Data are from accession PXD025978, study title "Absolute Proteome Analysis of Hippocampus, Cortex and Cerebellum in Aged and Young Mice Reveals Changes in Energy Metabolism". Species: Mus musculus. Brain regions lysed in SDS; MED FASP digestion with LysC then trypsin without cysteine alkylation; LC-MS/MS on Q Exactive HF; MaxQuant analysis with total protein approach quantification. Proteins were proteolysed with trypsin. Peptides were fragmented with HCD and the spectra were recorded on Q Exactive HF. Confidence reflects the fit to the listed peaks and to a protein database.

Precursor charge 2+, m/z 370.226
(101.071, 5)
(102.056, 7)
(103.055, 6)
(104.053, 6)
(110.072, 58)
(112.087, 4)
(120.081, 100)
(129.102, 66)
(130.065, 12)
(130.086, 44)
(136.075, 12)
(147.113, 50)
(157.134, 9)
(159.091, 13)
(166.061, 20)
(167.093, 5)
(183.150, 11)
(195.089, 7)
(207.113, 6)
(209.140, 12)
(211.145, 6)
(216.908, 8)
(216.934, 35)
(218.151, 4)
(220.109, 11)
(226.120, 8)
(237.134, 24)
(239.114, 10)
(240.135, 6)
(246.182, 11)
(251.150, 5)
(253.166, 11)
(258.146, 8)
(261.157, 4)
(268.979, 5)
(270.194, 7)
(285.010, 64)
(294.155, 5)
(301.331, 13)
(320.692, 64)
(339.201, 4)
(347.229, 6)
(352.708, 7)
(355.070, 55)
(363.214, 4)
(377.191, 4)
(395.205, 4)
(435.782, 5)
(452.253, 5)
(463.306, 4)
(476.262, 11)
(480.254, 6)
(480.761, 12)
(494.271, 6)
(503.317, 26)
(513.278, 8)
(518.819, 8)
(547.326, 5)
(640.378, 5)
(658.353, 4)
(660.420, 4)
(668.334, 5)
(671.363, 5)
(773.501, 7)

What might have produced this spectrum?
  VHGVSLK 99%

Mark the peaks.
147.113: y1, 347.229: y3, 503.317: y5, 640.378: y6, 320.692: y6^2+, 237.134: b2, 294.155: b3, 480.254: b5, 129.102: y1-H2O, 130.086: y1-NH3, 209.140: a2, 110.072: imm(H)

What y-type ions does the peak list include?
y1, y3, y5 and y6.

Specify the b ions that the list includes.
b2, b3 and b5.